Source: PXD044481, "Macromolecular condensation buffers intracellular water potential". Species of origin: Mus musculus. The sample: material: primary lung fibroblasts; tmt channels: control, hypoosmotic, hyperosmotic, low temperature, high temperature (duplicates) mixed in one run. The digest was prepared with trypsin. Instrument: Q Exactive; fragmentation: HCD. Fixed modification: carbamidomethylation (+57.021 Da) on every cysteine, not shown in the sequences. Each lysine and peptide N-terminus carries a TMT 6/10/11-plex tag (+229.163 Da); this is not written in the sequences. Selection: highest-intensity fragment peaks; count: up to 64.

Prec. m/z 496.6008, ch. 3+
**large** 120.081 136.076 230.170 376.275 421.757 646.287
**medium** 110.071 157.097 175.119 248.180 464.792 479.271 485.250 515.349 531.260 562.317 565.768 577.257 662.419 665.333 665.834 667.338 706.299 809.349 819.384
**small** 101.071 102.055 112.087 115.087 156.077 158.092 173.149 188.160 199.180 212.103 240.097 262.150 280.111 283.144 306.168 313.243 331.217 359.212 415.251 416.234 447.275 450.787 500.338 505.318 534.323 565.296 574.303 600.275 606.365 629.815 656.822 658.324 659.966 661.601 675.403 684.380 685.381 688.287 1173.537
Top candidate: EGDDYFRK - 99%
Chemical formula: C61[13C]8H104N14[15N]2O20; Calculated mass: 1486.7822 Da; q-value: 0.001; Taxon: Mus musculus; Order not shown by the fragments: F6-R7
Peaks accounted for: y1 (376.28) | y4²⁺ (421.76) | y5²⁺ (479.27) | y7²⁺ (565.30) | b1 (359.21) | b2 (416.23) | b3 (531.26) | b4 (646.29) | b5 (809.35) | y2-NH3 (515.35) | y3-NH3 (662.42) | a1 (331.22) | imm(E) (102.06) | imm(R-NH3) (112.09) | imm(F) (120.08) | imm(Y) (136.08) | whole tag (230.17)